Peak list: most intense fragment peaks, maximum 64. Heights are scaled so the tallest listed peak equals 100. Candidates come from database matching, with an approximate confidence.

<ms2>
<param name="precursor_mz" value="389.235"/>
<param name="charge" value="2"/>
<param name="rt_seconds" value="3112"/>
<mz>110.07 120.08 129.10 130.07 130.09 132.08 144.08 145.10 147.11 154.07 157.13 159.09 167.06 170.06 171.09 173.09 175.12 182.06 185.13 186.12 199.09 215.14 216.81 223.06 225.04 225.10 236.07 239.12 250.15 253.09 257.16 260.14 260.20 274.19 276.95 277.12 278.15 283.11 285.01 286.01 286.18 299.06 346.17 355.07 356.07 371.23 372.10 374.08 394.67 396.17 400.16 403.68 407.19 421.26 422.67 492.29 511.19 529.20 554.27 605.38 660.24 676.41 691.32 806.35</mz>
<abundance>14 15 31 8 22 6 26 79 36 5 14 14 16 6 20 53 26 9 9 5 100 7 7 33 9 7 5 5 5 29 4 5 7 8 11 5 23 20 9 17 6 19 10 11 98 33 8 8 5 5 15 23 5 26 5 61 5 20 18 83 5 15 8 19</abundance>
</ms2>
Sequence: TALAFVR [0.99]
Mods: none
Calculated mass: 776.4545 Da
Matched intensity: 30%
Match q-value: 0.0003
From protein: Afadin/alpha-actinin-binding (A0A0F7SEI9)
Taxon: Phaffia rhodozyma
Fragment annotation: {"imm. F": 120.08, "a2": 145.10, "b2": 173.09, "y1": 175.12, "y2-NH3": 257.16, "y2": 274.19, "b3": 286.18, "y3": 421.26, "y4": 492.29, "y5": 605.38, "y6": 676.41}

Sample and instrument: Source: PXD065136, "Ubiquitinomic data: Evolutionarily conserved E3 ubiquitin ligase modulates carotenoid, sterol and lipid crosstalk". Organism: Phaffia rhodozyma. Sample details: strain: CBS 6938; material: cells; time: 12 h culture; extract: K-ε-GG ubiquitin remnant peptide enrichment. The sample was digested using trypsin. The fragmentation method was HCD, and the measurements were made on Q Exactive HF-X.